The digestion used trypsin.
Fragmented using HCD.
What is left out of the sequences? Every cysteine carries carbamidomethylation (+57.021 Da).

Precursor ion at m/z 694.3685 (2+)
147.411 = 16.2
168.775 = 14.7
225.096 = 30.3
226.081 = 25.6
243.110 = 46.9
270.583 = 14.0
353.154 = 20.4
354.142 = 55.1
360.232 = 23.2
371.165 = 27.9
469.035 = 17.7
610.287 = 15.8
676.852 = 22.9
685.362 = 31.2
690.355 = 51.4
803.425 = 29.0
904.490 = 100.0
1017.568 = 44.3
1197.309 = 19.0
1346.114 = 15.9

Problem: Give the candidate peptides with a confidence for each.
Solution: QNQITITNDKGR
Match confidence: 0.99

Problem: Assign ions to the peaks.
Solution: b2-H2O (225.10); b2-NH3 (226.08); b2 (243.11); b3-H2O (353.15); b3-NH3 (354.14); y3 (360.23); b3 (371.17); precursor-H2O^2 (685.36); y6 (690.36); y7 (803.43); y8 (904.49); y9 (1017.57)

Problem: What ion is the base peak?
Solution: Peak at m/z 904.490, assigned y8: the last 8 residues (TITNDKGR), charge 1+.

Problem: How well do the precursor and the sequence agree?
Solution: Compared with the calculated m/z (694.3680), the error amounts to +0.7 ppm.

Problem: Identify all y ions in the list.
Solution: y3, y6, y7, y8 and y9.